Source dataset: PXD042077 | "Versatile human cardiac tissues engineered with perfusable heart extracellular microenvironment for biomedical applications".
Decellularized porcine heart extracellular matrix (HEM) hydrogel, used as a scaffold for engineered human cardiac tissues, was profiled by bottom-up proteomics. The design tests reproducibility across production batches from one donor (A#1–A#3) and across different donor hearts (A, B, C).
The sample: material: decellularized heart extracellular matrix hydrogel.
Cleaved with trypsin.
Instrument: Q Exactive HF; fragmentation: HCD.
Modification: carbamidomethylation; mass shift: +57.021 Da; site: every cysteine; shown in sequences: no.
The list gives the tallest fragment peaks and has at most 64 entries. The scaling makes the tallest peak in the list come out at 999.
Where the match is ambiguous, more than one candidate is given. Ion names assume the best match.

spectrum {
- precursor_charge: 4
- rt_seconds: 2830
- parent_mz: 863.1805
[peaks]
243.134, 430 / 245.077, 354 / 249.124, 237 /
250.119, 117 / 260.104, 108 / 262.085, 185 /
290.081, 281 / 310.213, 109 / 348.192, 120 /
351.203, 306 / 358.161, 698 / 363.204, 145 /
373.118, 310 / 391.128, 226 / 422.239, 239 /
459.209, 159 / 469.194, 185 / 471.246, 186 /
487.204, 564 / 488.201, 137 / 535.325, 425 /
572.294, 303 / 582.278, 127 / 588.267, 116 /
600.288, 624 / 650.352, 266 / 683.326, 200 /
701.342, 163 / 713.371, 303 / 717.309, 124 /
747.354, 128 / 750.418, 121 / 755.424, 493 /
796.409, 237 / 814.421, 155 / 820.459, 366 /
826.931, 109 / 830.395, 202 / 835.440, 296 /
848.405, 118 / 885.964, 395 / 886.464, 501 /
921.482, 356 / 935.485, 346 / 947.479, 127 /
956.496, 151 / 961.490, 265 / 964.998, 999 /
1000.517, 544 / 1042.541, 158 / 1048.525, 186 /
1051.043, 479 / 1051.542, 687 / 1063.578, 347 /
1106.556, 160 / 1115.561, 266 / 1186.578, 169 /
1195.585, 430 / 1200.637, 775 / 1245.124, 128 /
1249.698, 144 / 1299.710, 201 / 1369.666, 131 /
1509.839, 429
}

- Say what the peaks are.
  y3 +GFK = 351.203, y4 +A = 422.239, y5 +L = 535.325, y6 +D = 650.352, y8 +GI = 820.459, y9 +D = 935.485, y10 +K = 1063.578, y11 +H = 1200.637, y12 +V = 1299.710, y14 +PL = 1509.839, y14++ = 755.424, y15++ +C = 835.440, y16++ +T = 885.964, y17++ +A = 921.482, y18++ +S = 964.998, y19++ +A = 1000.517, y20++ +T = 1051.043, y21++ +E = 1115.561, y22++ +C = 1195.585, b2 +IE = 243.134, b3 +D = 358.161, b4 +E = 487.204, b5 +L = 600.288, b6 +I = 713.371, b7 +T = 814.421, b8 +F = 961.490, y15-NH3++ = 826.931, y21-H2O++ = 1106.556, y22-H2O++ = 1186.578, b4-H2O = 469.194, b5-H2O = 582.278, b7-H2O = 796.409, b9-H2O = 1042.541, a4 = 459.209, a5 = 572.294, int(ED) = 245.077, int(TF) = 249.124, int(VC) = 260.104, int(TC) = 262.085, int(CE) = 290.081, int(PLV) = 310.213, int(TFV) = 348.192, int(CET-H2O) = 373.118, int(CET) = 391.128, int(DELI) = 471.246, y16++ iso1 = 886.464, y20++ iso1 = 1051.542

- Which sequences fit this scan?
  IEDELITFVCETASATCPLVHKDGIDLAGFK
Match probability: 0.99
Competing matches: -

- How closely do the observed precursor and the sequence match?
  The theoretical m/z is 863.1796, which gives an error of +1.0 ppm.

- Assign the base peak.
  Peak at m/z 964.998, assigned y18++: the last 18 residues (SATCPLVHKDGIDLAGFK), charge 2+.

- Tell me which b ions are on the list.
  b2, b3, b4, b5, b6, b7 and b8.

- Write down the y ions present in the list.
  y3, y4, y5, y6, y8, y9, y10, y11, y12, y14, y15, y16, y17, y18, y19, y20, y21 and y22.